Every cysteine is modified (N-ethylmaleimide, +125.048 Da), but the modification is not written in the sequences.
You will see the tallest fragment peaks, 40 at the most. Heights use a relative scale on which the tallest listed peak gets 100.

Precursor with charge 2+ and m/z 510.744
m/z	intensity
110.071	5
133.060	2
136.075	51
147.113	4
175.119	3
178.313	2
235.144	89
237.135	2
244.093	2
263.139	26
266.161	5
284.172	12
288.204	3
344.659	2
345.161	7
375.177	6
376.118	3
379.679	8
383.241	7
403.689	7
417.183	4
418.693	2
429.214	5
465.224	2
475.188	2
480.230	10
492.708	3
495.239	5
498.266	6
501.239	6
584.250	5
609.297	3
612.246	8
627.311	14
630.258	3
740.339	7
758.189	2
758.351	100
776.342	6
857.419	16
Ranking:
* YVMEDVHK: firm, 99%
PTMs: none; Molecular formula: C45H69N11O14S; Theoretical neutral mass: 1019.4746 Da; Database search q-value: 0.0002; Precursor neutral mass: 1019.473 Da
Peaks accounted for:
110.071  imm(H)
136.075  imm(Y)
147.113  y1
235.144  a2
237.135  int. VH
263.139  b2
266.161  y2-H2O
284.172  y2
376.118  int. MED
379.679  y6²⁺
383.241  y3
429.214  y7²⁺
475.188  int. VMED
498.266  y4
609.297  y5-H2O
627.311  y5
740.339  y6-H2O
758.351  y6
857.419  y7

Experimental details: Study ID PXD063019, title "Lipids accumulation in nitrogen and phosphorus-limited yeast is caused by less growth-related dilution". Species listed for the study: Yarrowia lipolytica and Rhodotorula toruloides. Sample details: strain: IFO0880; material: cells; method: label-free data-dependent acquisition, Orbitrap Fusion Lumos. Digest: trypsin. How were the ions fragmented? By HCD.